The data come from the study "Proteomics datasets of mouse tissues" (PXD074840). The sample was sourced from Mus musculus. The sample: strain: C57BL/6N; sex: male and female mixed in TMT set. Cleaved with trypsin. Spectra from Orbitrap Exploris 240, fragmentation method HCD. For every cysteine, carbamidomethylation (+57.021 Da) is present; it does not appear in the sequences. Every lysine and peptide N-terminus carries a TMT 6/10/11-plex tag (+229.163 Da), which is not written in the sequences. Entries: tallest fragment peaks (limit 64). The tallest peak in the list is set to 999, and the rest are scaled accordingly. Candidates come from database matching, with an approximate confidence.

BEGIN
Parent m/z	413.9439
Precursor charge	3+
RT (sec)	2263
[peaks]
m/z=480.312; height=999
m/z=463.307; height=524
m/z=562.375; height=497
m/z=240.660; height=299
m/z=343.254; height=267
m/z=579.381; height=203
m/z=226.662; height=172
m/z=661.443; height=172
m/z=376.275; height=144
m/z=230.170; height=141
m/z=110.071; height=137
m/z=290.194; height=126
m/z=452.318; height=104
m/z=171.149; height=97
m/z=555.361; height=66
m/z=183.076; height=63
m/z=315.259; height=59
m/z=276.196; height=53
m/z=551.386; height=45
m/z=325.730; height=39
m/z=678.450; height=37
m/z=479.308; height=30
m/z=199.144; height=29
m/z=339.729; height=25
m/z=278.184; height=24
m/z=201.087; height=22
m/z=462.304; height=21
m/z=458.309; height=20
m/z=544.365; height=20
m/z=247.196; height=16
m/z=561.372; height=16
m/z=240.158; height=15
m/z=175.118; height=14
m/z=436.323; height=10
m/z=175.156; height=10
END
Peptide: LHVVVSK
Chance of being right: 99%
Alternative assignments: nothing close
PTMs: only the fixed ones | Elemental formula: C52[13C]8H104N12[15N]2O13 | Precursor mass error: -1.4 ppm | Intensity explained: 88% | Bonds covered: 6 of 6 | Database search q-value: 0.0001 | Protein match: Collagen alpha-1(XIV) chain (Col14a1, Q80X19) | Location: 1361-1367 | Taxon: Mus musculus
Annotated peaks: 110.071 [imm. H]; 171.149 [internal-VV-CO]; 199.144 [internal-VV]; 230.170 [intact tag]; 240.660 [b2^2]; 290.194 [b3^2]; 315.259 [a1]; 339.729 [b4^2]; 343.254 [b1]; 376.275 [y1]; 452.318 [a2]; 462.304 [b2-H2O]; 463.307 [y2]; 480.312 [b2]; 544.365 [y3-H2O]; 551.386 [a3]; 561.372 [b3-H2O]; 562.375 [y3]; 579.381 [b3]; 661.443 [y4]; 678.450 [b4]